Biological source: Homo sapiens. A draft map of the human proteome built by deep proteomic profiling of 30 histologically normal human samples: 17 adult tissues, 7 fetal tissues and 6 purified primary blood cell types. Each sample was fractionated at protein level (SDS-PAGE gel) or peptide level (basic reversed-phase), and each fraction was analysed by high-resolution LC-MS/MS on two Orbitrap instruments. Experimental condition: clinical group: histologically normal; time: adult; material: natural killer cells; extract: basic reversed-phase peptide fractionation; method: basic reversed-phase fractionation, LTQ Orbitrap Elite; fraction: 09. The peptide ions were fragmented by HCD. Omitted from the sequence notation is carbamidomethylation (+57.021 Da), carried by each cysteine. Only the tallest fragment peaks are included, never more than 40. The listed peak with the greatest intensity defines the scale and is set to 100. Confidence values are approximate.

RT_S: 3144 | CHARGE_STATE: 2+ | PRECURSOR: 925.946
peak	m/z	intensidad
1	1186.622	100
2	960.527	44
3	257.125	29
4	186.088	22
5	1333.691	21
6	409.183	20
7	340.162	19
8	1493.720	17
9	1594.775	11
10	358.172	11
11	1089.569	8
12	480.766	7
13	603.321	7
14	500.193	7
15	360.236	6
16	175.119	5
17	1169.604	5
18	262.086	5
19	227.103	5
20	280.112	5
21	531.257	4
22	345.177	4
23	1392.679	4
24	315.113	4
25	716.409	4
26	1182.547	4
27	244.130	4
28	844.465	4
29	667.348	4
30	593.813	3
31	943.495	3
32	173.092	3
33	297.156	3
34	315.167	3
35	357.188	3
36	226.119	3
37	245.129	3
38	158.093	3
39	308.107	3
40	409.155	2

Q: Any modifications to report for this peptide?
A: Yes, the peptide carries carbamylation on the N-terminus.

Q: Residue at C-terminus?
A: Arginine, symbol R.

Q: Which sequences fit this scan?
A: (carb)-AAATCFPEPFINEGKR, 0.99

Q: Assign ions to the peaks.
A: a2 (158.093) | int(AT) (173.092) | y1 (175.119) | b2 (186.088) | int(AAT-18) (226.119) | int(PE) (227.103) | int(AAT) (244.130) | int(FP) (245.129) | b3 (257.125) | int(TC) (262.086) | int(CF-28) (280.112) | int(EGK-18) (297.156) | int(CF) (308.107) | int(EGK) (315.167) | b4-18 (340.162) | b4 (358.172) | y3 (360.236) | int(TCF) (409.155) | y8(2+) (480.766) | b5-18 (500.193) | y10(2+) (593.813) | y5 (603.321) | y11(2+) (667.348) | y6 (716.409) | y8-17 (943.495) | y8 (960.527) | y9 (1089.569) | y10-17 (1169.604) | y10 (1186.622) | y11 (1333.691) | y12 (1493.720) | y13 (1594.775)

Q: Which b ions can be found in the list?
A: b2, b3 and b4.